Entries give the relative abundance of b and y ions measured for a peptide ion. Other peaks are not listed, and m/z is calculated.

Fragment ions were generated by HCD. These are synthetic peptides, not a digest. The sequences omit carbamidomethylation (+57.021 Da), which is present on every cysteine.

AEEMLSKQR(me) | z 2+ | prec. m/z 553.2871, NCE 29
- 189.13 19 "y1"
- 201.09 64 "b2"
- 317.19 15 "y2"
- 323.21 9 "y5++"
- 330.13 64 "b3"
- 388.73 34 "y6++"
- 445.29 20 "y3"
- 453.25 85 "y7++"
- 461.17 21 "b4"
- 517.77 39 "y8++"
- 532.32 100 "y4"
- 574.25 7 "b5"
- 645.40 88 "y5"
- 661.29 1 "b6"
- 776.44 58 "y6"
- 905.49 66 "y7"
- 917.44 4 "b8"
- 1034.53 1 "y8"

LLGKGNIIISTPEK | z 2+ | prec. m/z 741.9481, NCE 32
- 147.11 16 "y1"
- 227.18 17 "b2"
- 276.16 6 "y2"
- 284.20 5 "b3"
- 373.21 100 "y3"
- 405.27 2 "b8++"
- 412.29 5 "b4"
- 469.31 6 "b5"
- 474.26 17 "y4"
- 561.29 34 "y5"
- 583.36 17 "b6"
- 600.35 20 "y11++"
- 628.86 53 "y12++"
- 674.37 31 "y6"
- 685.41 26 "y13++"
- 696.44 29 "b7"
- 787.46 41 "y7"
- 809.52 18 "b8"
- 900.54 13 "y8"
- 922.61 10 "b9"
- 1009.64 3 "b10"
- 1014.58 12 "y9"
- 1071.60 65 "y10"
- 1110.69 7 "b11"
- 1199.70 4 "y11"
- 1256.72 34 "y12"

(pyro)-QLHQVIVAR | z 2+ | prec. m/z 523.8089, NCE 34
- 175.12 22 "y1"
- 225.12 1 "b2"
- 246.16 15 "y2"
- 345.22 27 "y3"
- 362.18 73 "b3"
- 411.75 60 "y7++"
- 458.31 62 "y4"
- 468.29 2 "y8++"
- 490.24 58 "b4"
- 557.38 86 "y5"
- 589.31 29 "b5"
- 685.44 100 "y6"
- 702.39 12 "b6"
- 801.46 4 "b7"
- 822.49 4 "y7"

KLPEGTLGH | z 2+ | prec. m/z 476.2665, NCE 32
- 156.08 29 "y1"
- 213.10 19 "y2"
- 242.19 13 "b2"
- 326.18 11 "y3"
- 355.68 68 "y7++"
- 412.22 3 "y8++"
- 427.23 3 "y4"
- 484.25 23 "y5"
- 613.29 14 "y6"
- 710.35 100 "y7"
- 796.46 2 "b8"
- 823.43 8 "y8"

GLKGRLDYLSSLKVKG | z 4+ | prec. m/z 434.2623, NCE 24
- 370.72 12 "b7++"
- 431.30 12 "y4"
- 452.26 12 "b8++"
- 479.28 38 "y13+++"
- 521.98 100 "y14+++"

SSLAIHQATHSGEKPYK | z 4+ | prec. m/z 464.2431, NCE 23
- 147.11 3 "y1"
- 175.07 17 "b2"
- 270.14 6 "y7+++"
- 288.16 1 "b3"
- 404.72 1 "b8++"
- 440.55 4 "b13+++"
- 455.24 8 "b9++"
- 461.57 6 "y12+++"
- 499.26 14 "y13+++"
- 522.94 41 "y14+++"
- 559.29 3 "y10++"
- 560.63 100 "y15+++"
- 589.64 28 "y16+++"
- 623.31 6 "y11++"
- 691.84 7 "y12++"
- 748.39 3 "y13++"
- 783.90 1 "y14++"
- 808.43 1 "b8"

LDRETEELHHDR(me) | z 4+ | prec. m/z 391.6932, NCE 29
- 189.13 17 "y1"
- 221.11 12 "y3++"
- 289.64 25 "y4++"
- 304.16 10 "y2"
- 346.19 12 "y5++"
- 410.71 4 "y6++"
- 441.22 39 "y3"
- 445.88 16 "y10+++"
- 475.23 5 "y7++"
- 484.23 100 "y11+++"
- 525.75 3 "y8++"
- 578.28 15 "y4"
- 615.31 1 "b5"
- 873.39 16 "b7"

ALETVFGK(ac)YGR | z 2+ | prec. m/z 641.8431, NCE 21
- 175.12 2 "y1"
- 185.13 16 "b2"
- 232.14 7 "y2"
- 314.17 10 "b3"
- 385.20 1 "y6++"
- 395.20 13 "y3"
- 415.22 11 "b4"
- 434.74 1 "y7++"
- 485.26 2 "y8++"
- 514.29 22 "b5"
- 549.78 14 "y9++"
- 565.31 5 "y4"
- 606.32 2 "y10++"
- 622.33 41 "y5"
- 661.36 8 "b6"
- 718.38 2 "b7"
- 769.40 100 "y6"
- 868.47 16 "y7"
- 888.48 4 "b8"
- 969.52 22 "y8"
- 1051.55 2 "b9"
- 1098.56 12 "y9"
- 1108.57 1 "b10"

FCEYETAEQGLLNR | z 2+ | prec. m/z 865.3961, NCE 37
- 175.12 37 "y1"
- 289.16 21 "y2"
- 308.11 64 "b2"
- 402.25 20 "y3"
- 437.15 39 "b3"
- 515.33 12 "y4"
- 572.35 43 "y5"
- 700.41 53 "y6"
- 829.45 45 "y7"
- 900.49 64 "y8"
- 1001.54 100 "y9"
- 1130.58 70 "y10"
- 1293.64 65 "y11"
- 1422.69 56 "y12"
- 1582.72 4 "y13"

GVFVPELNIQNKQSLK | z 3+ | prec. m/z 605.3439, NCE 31
- 147.11 4 "y1"
- 157.10 7 "b2"
- 260.20 2 "y2"
- 304.17 33 "b3"
- 347.23 5 "y3"
- 403.23 3 "b4"
- 475.29 2 "y4"
- 536.81 2 "y9++"
- 593.35 12 "y10++"
- 603.38 3 "y5"
- 657.87 5 "y11++"
- 706.40 100 "y12++"
- 717.43 5 "y6"
- 755.93 10 "y13++"
- 829.47 5 "y14++"
- 834.46 2 "b15++"
- 845.48 9 "y7"
- 958.57 6 "y8"
- 1072.61 8 "y9"
- 1185.69 5 "y10"
- 1314.74 2 "y11"
- 1411.79 3 "y12"

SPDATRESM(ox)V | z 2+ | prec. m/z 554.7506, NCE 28
- 118.09 4 "y1"
- 185.09 27 "b2"
- 265.12 12 "y2"
- 300.12 31 "b3"
- 352.15 3 "y3"
- 371.16 14 "b4"
- 379.18 5 "b7++"
- 422.69 14 "b8++"
- 472.20 4 "b5"
- 496.21 36 "b9++"
- 511.23 100 "y9++"
- 628.30 7 "b6"
- 637.30 12 "y5"
- 738.35 33 "y6"
- 757.35 12 "b7"
- 809.38 36 "y7"
- 844.38 16 "b8"
- 924.41 80 "y8"
- 991.41 14 "b9"
- 1021.46 6 "y9"

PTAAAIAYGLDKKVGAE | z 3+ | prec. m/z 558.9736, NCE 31
- 148.06 18 "y1"
- 199.11 48 "b2"
- 219.10 6 "y2"
- 270.14 15 "b3"
- 276.12 5 "y3"
- 341.18 15 "b4"
- 373.71 5 "y7++"
- 375.19 7 "y4"
- 412.22 24 "b5"
- 430.25 8 "y8++"
- 458.76 19 "y9++"
- 503.28 13 "y5"
- 525.30 19 "b6"
- 540.29 31 "y10++"
- 575.81 30 "y11++"
- 596.34 20 "b7"
- 631.38 18 "y6"
- 632.35 26 "y12++"
- 650.87 3 "b13++"
- 667.87 33 "y13++"
- 703.39 38 "y14++"
- 738.91 100 "y15++"
- 746.40 21 "y7"
- 759.40 1 "b8"
- 789.43 80 "y16++"
- 816.43 4 "b9"
- 859.49 8 "y8"
- 916.51 30 "y9"
- 1079.57 19 "y10"
- 1150.61 20 "y11"
- 1263.69 3 "y12"

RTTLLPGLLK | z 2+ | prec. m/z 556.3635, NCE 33
- 147.11 45 "y1"
- 260.20 40 "y2"
- 293.19 1 "b5++"
- 341.72 3 "b6++"
- 370.23 8 "b7++"
- 373.28 4 "y3"
- 426.77 3 "b8++"
- 430.30 3 "y4"
- 472.29 11 "b4"
- 527.36 30 "y5"
- 585.37 57 "b5"
- 640.44 2 "y6"
- 739.45 75 "b7"
- 753.52 1 "y7"
- 852.53 100 "b8"
- 854.57 1 "y8"
- 955.62 4 "y9"
- 965.61 48 "b9"

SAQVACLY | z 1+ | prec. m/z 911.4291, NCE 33
- 159.08 17 "b2"
- 182.08 3 "y1"
- 287.14 100 "b3"
- 295.17 16 "y2"
- 386.20 51 "b4"
- 455.20 13 "y3"
- 457.24 38 "b5"
- 617.27 16 "b6"
- 730.36 5 "b7"